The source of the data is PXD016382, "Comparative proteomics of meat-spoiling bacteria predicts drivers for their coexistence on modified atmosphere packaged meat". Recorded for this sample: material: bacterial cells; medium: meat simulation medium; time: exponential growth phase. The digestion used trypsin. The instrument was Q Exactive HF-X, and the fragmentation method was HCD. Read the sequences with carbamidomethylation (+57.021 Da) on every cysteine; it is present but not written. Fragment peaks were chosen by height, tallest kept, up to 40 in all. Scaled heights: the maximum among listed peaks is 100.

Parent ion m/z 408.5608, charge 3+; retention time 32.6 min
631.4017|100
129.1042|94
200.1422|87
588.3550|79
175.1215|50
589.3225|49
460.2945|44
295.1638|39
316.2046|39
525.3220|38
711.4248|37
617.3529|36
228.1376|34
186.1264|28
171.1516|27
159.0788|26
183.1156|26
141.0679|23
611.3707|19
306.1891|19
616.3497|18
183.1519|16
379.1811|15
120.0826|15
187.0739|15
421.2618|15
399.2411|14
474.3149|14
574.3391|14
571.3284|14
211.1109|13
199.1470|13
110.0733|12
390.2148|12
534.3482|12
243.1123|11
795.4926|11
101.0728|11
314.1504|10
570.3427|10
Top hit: GENQAIHIVSR [0.90]
PTMs: none; Calculated monoisotopic mass: 1222.6418 Da; Error: +15.3 ppm; Intensity explained: 15%; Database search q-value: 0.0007; Precursor neutral mass: 1222.661 Da
Ions assigned: y_1 175.12, a_2 159.08, y_5 611.37, y_5++ 306.19, b_2 187.07, y_4 474.31, immonium H 110.07, y_7 795.49, immonium Q 101.07